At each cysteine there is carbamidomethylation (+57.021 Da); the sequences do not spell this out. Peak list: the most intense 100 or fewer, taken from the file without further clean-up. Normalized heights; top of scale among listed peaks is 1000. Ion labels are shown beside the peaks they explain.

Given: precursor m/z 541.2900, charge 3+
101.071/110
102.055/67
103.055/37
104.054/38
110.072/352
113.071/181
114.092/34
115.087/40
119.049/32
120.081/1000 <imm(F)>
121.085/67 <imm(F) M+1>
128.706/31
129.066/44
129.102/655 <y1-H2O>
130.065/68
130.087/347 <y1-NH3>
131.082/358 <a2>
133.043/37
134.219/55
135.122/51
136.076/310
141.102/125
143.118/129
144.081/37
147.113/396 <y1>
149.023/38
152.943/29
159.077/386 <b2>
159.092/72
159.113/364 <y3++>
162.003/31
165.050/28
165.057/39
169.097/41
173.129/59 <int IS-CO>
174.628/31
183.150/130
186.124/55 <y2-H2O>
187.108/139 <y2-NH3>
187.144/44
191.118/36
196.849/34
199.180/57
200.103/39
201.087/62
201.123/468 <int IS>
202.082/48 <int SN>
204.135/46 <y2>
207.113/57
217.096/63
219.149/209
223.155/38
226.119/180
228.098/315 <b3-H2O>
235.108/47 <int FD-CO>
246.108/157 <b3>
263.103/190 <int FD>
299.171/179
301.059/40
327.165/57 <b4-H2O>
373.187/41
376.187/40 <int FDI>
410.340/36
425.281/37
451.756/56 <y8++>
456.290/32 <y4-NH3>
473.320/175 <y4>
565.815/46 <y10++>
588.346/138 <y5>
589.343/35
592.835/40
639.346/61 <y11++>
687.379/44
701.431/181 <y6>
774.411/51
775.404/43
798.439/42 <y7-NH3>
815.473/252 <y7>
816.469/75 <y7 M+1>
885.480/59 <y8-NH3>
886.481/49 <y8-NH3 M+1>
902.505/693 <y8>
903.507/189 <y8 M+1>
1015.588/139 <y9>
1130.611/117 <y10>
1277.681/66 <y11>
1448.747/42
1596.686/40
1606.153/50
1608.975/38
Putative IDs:
1) TGSVFDISNLDRLGK (secure)
Modified residues: none | Monoisotopic mass: 1620.8471 Da | Protein: Creatine kinase U-type, mitochondrial (Ckmt1, P30275) | Neutral mass: 1620.848 Da | Order taken from the database: T1-G2

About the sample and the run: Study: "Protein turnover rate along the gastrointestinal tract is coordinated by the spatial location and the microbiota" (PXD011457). The origin of the sample is Mus musculus. Conditions of this sample: fraction: SAX fraction pH 3. The digest was prepared with trypsin. For these spectra the fragmentation method was HCD.